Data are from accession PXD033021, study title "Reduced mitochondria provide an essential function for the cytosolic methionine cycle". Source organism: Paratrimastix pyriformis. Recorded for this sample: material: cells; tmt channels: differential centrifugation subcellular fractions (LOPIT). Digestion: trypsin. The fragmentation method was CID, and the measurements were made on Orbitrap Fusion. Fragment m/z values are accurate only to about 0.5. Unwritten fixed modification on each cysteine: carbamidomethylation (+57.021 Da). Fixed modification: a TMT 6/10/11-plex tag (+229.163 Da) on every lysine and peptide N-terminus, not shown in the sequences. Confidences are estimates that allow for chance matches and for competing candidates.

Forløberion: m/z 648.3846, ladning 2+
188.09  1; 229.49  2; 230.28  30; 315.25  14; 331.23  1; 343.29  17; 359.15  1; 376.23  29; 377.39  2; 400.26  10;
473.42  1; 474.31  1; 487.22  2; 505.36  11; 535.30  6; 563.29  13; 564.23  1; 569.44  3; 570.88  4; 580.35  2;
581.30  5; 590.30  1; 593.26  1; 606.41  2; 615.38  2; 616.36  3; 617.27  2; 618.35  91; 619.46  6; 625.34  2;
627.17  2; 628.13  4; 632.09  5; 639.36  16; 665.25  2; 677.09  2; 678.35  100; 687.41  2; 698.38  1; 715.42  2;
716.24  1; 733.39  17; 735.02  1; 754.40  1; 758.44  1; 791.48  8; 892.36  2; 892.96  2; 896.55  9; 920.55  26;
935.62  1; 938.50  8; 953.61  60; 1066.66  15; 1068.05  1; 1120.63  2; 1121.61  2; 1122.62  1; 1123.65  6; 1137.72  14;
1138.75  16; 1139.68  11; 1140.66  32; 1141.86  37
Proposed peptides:
  IGYN(deam)LEK [99%]
PTMs: deamidation on N4
Precursor mass error: +0.6 ppm
Intensity explained: 64%
Measured neutral mass: 1294.755 Da
Residues the ladder does not order: none
Fragment annotation:
188.09  1 unknown; 229.49  2 unknown; 230.28  30 unknown; 315.25  14 a1; 331.23  1 unknown; 343.29  17 b1; 359.15  1 unknown; 376.23  29 y1; 377.39  2 y1 M+1; 400.26  10 b2;
473.42  1 unknown; 474.31  1 unknown; 487.22  2 unknown; 505.36  11 y2; 535.30  6 a3; 563.29  13 b3; 564.23  1 b3 M+1; 569.44  3 unknown; 570.88  4 unknown; 580.35  2 unknown;
581.30  5 unknown; 590.30  1 unknown; 593.26  1 unknown; 606.41  2 unknown; 615.38  2 unknown; 616.36  3 unknown; 617.27  2 unknown; 618.35  91 y3; 619.46  6 y3 M+1; 625.34  2 unknown;
627.17  2 unknown; 628.13  4 unknown; 632.09  5 unknown; 639.36  16 parent-18^2; 665.25  2 unknown; 677.09  2 unknown; 678.35  100 b4; 687.41  2 unknown; 698.38  1 unknown; 715.42  2 unknown;
716.24  1 unknown; 733.39  17 y4; 735.02  1 unknown; 754.40  1 unknown; 758.44  1 unknown; 791.48  8 b5; 892.36  2 unknown; 892.96  2 unknown; 896.55  9 y5; 920.55  26 b6;
935.62  1 unknown; 938.50  8 unknown; 953.61  60 y6; 1066.66  15 unknown; 1068.05  1 unknown; 1120.63  2 unknown; 1121.61  2 unknown; 1122.62  1 unknown; 1123.65  6 unknown; 1137.72  14 unknown;
1138.75  16 unknown; 1139.68  11 unknown; 1140.66  32 unknown; 1141.86  37 unknown